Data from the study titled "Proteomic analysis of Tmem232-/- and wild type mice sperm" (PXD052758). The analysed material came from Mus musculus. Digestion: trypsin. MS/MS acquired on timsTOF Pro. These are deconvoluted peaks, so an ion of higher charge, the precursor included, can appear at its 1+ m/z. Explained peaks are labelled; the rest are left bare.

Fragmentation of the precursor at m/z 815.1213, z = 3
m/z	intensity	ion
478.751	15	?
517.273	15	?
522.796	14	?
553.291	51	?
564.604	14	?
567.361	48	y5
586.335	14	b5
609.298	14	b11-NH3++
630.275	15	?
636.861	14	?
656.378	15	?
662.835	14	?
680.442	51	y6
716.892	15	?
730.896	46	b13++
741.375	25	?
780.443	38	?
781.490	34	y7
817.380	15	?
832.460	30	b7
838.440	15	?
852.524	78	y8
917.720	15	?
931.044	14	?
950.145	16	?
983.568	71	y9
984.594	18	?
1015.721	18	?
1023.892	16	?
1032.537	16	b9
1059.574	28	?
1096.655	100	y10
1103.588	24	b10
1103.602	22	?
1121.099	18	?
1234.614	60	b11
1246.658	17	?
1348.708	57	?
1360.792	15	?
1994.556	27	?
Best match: KKQNSFVAEAMLLMATILHLGK
ID confidence: confident, 99%
Could also be: none found
Modifications: none | Monoisotopic mass: 2442.3491 Da | Error: -2.9 ppm | Matched intensity: 51% | Bond coverage: 11 of 21 | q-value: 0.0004 | Protein: Coatomer subunit beta (Copb1, Q9JIF7) | Location: 576-597 | Order not shown by the fragments: K1-S5, F6-V7, A8-E9, L18-K22